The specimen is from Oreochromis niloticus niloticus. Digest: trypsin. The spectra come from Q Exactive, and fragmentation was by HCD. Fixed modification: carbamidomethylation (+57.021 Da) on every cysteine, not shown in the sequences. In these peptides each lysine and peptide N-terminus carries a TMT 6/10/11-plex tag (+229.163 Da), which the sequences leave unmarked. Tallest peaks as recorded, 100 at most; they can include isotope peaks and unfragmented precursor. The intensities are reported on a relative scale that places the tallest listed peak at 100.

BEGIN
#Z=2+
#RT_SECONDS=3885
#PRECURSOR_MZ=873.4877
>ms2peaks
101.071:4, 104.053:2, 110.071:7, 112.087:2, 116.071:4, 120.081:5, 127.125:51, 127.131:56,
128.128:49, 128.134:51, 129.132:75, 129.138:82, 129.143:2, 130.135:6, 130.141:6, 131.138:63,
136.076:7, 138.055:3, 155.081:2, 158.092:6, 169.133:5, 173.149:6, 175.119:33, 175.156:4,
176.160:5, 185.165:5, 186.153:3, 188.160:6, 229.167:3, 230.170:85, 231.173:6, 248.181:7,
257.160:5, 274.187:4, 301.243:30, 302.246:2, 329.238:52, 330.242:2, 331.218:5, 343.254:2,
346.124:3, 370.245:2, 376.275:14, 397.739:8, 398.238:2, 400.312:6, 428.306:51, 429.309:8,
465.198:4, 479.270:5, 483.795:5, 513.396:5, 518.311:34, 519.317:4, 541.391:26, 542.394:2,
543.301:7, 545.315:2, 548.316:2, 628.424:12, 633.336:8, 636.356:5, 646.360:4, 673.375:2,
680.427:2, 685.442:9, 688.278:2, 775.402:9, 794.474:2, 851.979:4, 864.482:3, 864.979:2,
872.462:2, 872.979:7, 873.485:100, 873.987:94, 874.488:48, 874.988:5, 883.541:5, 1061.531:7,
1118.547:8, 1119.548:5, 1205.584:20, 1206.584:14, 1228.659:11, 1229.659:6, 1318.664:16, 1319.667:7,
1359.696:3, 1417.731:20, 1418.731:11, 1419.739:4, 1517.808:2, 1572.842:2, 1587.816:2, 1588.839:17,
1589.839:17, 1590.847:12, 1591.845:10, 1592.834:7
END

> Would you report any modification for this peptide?
Nope.

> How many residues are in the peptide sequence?
14 residues long.

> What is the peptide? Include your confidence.
VVISGPTTEDMLVR, probability 0.99

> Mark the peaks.
104.053,imm(M)
112.087,imm(R-NH3)
127.125,tag reporter
127.131,tag reporter
128.128,tag reporter
128.134,tag reporter
129.132,tag reporter
129.138,tag reporter
129.143,tag reporter
130.135,tag reporter
130.141,tag reporter
131.138,tag reporter
155.081,int(GP)
158.092,y_1-NH3
175.119,y_1
230.170,intact tag
231.173,intact tag iso1
257.160,y_2-NH3
274.187,y_2
301.243,a_1
302.246,a_1 iso1
329.238,b_1
330.242,b_1 iso1
346.124,int(TED)
370.245,y_3-NH3
400.312,a_2
428.306,b_2
429.309,b_2 iso1
513.396,a_3
518.311,y_4
519.317,y_4 iso1
541.391,b_3
542.394,b_3 iso1
628.424,b_4
633.336,y_5
685.442,b_5
864.482,precursor-H2O++
864.979,precursor-H2O++ iso1
873.485,precursor++
873.987,precursor++ iso1
874.488,precursor++ iso2
874.988,precursor++ iso3
883.541,b_7
1061.531,y_9
1118.547,y_10
1119.548,y_10 iso1
1205.584,y_11
1206.584,y_11 iso1
1228.659,b_10
1229.659,b_10 iso1
1318.664,y_12
1319.667,y_12 iso1
1359.696,b_11
1417.731,y_13
1418.731,y_13 iso1
1419.739,y_13 iso2

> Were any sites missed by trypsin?
Zero.

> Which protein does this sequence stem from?
IgM heavy chain secreted form (A0A126CRL5), residues 355 to 368 (other genes whose proteins hold it: 3).

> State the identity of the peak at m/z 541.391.
Peak m/z 541.391 -> b_3: the first 3 residues (VVI), charge 1+.

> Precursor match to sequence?
Error in ppm: +0.7 (calculated m/z 873.4871).